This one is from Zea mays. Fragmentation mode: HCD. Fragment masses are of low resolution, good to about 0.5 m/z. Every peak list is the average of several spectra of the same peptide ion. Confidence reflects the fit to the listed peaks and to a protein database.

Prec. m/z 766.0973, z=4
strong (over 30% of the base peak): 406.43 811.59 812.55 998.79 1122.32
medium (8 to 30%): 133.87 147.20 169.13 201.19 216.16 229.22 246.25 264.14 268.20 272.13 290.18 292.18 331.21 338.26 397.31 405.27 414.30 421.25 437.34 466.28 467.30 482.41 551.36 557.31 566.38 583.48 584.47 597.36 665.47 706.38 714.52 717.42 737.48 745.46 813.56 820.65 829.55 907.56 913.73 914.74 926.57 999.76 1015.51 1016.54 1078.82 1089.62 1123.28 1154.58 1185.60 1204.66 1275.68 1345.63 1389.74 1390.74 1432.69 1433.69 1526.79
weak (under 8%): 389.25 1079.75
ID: EGVEC[Carbamidomethyl]MLSC[Carbamidomethyl]GLWLHNADYDPMTHVVK, high
PTMs: carbamidomethylation on C5 and carbamidomethylation on C9 | Elemental formula: C132H201N35O41S4 | Monoisotopic mass: 3060.3602 Da
Assigned peaks:
147.20 → y1+
169.13 → b2-H2O+
229.22 → y2-NH3+
246.25 → y2+
268.20 → b3-H2O+
397.31 → b4-H2O+
406.43 → y7++
482.41 → y4+
557.31 → b5-H2O+
566.38 → y5-NH3+
583.48 → y5+
584.47 → y5+ iso1
706.38 → b6+
714.52 → y6+
811.59 → y7+
812.55 → y7+ iso1
820.65 → y14++
913.73 → y15++
926.57 → y8+
998.79 → y17++
1078.82 → y18++
1089.62 → y9+
1122.32 → y19++
1204.66 → y10+
1275.68 → y11+
1389.74 → y12+
1390.74 → y12+ iso1
1526.79 → y13+